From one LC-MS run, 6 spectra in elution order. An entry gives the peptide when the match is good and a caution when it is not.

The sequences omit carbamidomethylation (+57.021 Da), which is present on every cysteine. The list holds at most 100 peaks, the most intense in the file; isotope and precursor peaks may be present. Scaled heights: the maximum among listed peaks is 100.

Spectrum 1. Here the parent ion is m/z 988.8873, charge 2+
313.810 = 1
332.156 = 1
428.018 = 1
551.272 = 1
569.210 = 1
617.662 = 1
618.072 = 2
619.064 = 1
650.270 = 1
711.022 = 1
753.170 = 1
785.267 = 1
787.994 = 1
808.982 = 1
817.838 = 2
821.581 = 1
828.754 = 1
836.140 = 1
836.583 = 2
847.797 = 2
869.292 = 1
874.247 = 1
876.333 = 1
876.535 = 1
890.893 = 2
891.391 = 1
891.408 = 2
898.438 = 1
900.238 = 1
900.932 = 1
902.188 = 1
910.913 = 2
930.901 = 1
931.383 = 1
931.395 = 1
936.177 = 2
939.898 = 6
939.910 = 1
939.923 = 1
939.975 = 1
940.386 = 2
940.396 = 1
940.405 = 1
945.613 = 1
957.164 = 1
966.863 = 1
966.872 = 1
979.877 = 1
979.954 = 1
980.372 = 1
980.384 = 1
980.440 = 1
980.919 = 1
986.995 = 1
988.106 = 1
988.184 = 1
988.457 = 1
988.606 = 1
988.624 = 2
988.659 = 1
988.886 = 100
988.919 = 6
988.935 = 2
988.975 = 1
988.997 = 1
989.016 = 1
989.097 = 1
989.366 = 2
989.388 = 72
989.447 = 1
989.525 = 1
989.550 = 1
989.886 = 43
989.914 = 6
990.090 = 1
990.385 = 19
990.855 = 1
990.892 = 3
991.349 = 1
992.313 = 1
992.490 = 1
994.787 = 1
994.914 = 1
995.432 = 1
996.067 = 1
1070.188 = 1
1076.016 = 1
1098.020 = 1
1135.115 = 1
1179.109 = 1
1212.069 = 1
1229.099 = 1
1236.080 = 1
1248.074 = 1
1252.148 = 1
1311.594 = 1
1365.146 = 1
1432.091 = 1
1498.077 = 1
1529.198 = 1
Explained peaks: -
Likeliest peptide: unidentified

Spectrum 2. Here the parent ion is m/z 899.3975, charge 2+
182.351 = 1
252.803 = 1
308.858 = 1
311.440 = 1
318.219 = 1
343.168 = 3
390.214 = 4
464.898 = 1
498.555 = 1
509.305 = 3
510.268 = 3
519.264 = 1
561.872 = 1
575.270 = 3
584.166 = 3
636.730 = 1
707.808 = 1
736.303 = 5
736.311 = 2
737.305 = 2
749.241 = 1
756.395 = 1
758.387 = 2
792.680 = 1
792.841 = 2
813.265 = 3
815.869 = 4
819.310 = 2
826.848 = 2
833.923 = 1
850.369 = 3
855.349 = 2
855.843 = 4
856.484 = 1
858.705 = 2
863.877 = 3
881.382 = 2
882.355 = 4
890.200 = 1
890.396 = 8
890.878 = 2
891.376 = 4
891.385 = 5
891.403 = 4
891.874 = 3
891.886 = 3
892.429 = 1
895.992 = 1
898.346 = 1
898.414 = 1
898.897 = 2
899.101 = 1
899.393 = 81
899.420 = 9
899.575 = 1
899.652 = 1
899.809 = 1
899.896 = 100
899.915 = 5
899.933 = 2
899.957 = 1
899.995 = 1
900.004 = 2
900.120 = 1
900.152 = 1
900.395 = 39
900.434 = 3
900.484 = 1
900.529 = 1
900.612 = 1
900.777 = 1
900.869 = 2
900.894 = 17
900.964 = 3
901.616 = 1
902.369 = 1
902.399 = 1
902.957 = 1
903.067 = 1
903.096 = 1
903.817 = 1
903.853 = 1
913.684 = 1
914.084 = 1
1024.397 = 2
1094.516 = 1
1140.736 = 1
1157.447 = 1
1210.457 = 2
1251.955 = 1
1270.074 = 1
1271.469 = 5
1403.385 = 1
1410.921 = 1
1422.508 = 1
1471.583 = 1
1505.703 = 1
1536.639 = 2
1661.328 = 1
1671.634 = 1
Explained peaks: 575.270 is y5; 1157.447 is y9; 1271.469 is y10; 1471.583 is y12; 736.303 is y12++; 792.841 is y13++; 756.395 is b7; 1536.639 is b13; 1024.397 is y8-H2O; 509.305 is b5-H2O; 890.396 is p-H2O++; 890.878 is p-NH3++; 899.393 is p++; 891.376 is p-NH3++ 13C; 891.874 is p-NH3++ 13C2
Likeliest peptide: VNLSLNDSHY[+79.9663]GQQDK (confidence 98%)
Modifications: phosphorylation on Y10 | Bonds covered: 7 of 14

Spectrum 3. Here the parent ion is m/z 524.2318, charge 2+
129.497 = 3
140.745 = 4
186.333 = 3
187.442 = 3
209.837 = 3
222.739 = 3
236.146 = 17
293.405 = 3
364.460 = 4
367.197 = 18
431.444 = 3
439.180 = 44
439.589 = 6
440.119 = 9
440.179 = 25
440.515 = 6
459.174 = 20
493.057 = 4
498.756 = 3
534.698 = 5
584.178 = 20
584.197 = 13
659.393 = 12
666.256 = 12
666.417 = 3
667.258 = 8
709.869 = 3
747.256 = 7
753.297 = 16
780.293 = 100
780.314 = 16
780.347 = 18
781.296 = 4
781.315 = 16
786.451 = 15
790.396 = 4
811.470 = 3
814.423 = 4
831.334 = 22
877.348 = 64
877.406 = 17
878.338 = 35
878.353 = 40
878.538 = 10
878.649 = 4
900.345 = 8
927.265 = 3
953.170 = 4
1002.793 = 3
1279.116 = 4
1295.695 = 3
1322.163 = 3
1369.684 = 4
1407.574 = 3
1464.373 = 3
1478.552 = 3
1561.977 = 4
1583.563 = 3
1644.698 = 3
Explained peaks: 666.256 is y4; 780.293 is y5; 877.348 is y6; 439.180 is y6++; 584.178 is internal-PNY[+79.9663]E; 667.258 is y4 13C; 781.296 is y5 13C; 878.353 is y6 13C
Likeliest peptide: GIPNY[+79.9663]EFK (confidence 90%)
Modifications: phosphorylation on Y5 | Bonds covered: 3 of 7 | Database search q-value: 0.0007

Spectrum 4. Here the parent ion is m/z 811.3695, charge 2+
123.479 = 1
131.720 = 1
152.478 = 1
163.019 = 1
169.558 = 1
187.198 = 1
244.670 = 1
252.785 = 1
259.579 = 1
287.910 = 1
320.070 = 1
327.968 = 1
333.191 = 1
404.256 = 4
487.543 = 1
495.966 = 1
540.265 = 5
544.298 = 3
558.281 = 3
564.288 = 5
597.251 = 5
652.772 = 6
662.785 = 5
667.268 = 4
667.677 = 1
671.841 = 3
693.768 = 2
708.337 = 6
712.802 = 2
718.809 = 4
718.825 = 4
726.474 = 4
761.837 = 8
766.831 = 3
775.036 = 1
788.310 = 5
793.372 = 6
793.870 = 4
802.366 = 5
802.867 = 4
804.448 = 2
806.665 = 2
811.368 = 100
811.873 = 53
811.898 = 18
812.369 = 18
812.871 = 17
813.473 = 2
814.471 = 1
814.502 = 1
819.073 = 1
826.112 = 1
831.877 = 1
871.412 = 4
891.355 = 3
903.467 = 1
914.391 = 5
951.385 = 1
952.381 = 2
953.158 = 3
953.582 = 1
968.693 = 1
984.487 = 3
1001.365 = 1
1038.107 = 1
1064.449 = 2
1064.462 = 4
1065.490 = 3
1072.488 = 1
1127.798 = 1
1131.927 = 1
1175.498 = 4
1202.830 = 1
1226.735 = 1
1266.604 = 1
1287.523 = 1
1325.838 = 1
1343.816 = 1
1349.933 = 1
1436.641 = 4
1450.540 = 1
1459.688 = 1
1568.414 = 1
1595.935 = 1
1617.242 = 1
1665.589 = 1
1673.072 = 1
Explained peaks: 404.256 is y3; 564.288 is y4; 708.337 is y6; 951.385 is y7; 1064.462 is y8; 597.251 is y9++; 761.837 is y12++; 558.281 is b5; 914.391 is b7; 1175.498 is y9-H2O; 652.772 is y10-H2O++; 540.265 is b5-H2O; 802.366 is p-H2O++; 811.368 is p++; 802.867 is p-H2O++ 13C; 811.873 is p++ 13C; 812.369 is p++ 13C2; 812.871 is p++ 13C3
Likeliest peptide: VSLEEIY[+79.9663]SGCTKR (confidence 90%); VS[+79.9663]LEEIYSGCTKR (confidence 5%)
Modifications: phosphorylation on Y7 | Bonds covered: 7 of 12 | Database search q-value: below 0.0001

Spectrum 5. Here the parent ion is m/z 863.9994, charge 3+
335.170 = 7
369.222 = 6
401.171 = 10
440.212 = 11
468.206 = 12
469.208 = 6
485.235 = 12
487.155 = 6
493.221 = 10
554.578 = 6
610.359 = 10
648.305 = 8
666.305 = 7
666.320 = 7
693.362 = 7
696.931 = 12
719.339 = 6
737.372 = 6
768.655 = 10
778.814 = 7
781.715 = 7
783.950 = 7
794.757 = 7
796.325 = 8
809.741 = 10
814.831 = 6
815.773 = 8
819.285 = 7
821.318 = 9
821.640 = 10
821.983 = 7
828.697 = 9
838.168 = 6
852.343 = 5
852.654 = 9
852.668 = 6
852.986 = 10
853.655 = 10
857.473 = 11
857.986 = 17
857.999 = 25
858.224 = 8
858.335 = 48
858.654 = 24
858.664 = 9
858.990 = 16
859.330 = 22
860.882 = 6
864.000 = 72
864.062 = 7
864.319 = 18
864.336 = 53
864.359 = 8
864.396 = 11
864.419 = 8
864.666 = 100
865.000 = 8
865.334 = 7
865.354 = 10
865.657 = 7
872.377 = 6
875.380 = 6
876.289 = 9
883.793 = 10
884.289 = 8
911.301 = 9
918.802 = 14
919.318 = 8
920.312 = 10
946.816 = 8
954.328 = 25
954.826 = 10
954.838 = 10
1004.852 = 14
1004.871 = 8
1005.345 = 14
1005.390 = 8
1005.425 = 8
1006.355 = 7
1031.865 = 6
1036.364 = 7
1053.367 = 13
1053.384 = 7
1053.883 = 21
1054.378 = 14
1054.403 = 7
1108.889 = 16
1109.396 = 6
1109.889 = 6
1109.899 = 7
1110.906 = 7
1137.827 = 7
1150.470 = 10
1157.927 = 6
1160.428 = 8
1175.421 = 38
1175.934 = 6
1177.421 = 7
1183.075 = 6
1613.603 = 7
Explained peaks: 493.221 is y3; 401.171 is y6++; 872.377 is y7; 1150.470 is y9; 918.802 is y13++; 954.328 is y14++; 1004.852 is y15++; 1053.384 is y16++; 485.235 is b4; 1108.889 is y17-NH3++; 468.206 is b4-NH3; 666.305 is b6-NH3; 857.999 is p-H2O+++; 858.335 is p-NH3+++; 864.000 is p+++; 487.155 is internal-TAAY[+79.9663]; 469.208 is b4-NH3 13C; 858.664 is p-NH3+++ 13C; 864.336 is p+++ 13C; 954.826 is y14++ 13C; 954.838 is y14++ 13C; 1109.396 is y17-NH3++ 13C; 1109.889 is y17-NH3++ 13C2; 1109.899 is y17-NH3++ 13C2
Likeliest peptide: QLDQPTAAY[+79.9663]EY[+79.9663]YDAGNHWCK (confidence 95%)
Modifications: phosphorylation on Y9 and phosphorylation on Y11 | Bonds covered: 8 of 19 | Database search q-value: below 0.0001

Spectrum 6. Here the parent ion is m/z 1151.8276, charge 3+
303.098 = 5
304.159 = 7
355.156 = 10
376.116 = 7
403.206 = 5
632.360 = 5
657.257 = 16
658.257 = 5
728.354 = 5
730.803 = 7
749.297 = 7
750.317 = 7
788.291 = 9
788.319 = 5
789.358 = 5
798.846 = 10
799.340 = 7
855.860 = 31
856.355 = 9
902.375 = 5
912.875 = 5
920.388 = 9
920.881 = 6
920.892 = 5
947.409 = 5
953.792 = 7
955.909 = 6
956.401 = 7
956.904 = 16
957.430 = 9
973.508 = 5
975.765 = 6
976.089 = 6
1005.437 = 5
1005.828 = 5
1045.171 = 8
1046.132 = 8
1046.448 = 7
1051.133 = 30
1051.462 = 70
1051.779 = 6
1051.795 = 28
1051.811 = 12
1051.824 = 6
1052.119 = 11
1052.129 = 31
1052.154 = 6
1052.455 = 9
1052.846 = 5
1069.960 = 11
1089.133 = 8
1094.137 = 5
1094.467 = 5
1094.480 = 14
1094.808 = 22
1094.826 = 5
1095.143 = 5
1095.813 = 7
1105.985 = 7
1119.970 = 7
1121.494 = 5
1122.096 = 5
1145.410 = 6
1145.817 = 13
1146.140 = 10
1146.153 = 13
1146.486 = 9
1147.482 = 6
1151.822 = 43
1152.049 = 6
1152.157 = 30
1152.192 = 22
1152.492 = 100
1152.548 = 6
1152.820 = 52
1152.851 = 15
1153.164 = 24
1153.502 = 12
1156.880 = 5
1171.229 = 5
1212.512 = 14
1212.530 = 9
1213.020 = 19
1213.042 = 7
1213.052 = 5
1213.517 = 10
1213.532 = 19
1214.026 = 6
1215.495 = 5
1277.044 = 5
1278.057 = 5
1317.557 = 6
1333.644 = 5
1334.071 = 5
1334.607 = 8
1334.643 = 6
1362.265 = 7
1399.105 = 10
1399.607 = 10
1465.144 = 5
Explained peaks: 304.159 is y2; 750.317 is y12++; 798.846 is y13++; 855.860 is y14++; 920.388 is y15++; 955.909 is y16++; 1005.437 is y17++; 1119.970 is y19++; 1212.530 is y21++; 1277.044 is y22++; 1399.105 is y24++; 1051.133 is y27+++; 1094.137 is y28+++; 303.098 is b2; 657.257 is b5; 788.291 is b6; 1215.495 is b10; 1046.448 is b18++; 1145.817 is p-H2O+++; 1151.822 is p+++; 658.257 is b5 13C; 856.355 is y14++ 13C; 920.892 is y15++ 13C; 1051.462 is y27+++ 13C; 1051.795 is y27+++ 13C2; 1094.467 is y28+++ 13C; 1094.480 is y28+++ 13C; 1094.808 is y28+++ 13C2; 1095.143 is y28+++ 13C3; 1146.153 is p-H2O+++ 13C; 1146.486 is p-H2O+++ 13C2; 1152.157 is p+++ 13C; 1152.492 is p+++ 13C2; 1152.820 is p+++ 13C3; 1213.042 is y21++ 13C; 1399.607 is y24++ 13C
Likeliest peptide: [+42.0106]-MEPEQMLEGQTQVAENPHSEY[+79.9663]GLTDNVER (confidence 99%)
Modifications: acetylation on the N-terminus and phosphorylation on Y21 | Bonds covered: 15 of 28

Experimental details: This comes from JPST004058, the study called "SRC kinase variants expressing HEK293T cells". Taxonomy: Homo sapiens. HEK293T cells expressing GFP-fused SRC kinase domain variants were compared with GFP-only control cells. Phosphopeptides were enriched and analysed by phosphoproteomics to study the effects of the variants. Protease for the digest: trypsin.